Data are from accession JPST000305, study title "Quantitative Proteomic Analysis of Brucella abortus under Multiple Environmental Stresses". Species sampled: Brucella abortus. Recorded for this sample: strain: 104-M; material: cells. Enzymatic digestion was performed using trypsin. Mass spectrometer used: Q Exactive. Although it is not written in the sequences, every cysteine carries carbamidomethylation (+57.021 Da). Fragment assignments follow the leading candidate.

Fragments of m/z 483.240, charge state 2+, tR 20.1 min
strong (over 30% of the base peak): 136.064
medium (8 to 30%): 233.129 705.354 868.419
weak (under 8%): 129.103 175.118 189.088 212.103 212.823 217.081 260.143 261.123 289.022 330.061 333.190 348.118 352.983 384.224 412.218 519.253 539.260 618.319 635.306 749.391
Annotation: 175.118 -> y1; 333.190 -> y3; 519.253 -> y5; 618.319 -> y6; 705.354 -> y7; 868.419 -> y8; 261.123 -> b2; 233.129 -> a2
Call: PYSVGETGR
Confidence in the match: 0.99
Chemical formula: C41H64N12O15
Calculated mass: 964.4614 Da
Backbone bonds with an ion: 6 of 8
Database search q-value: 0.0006
Precursor neutral mass: 964.465 Da
Cleavage: one end was not made by the enzyme
Stretches of unproven order: G5-E6, T7-G8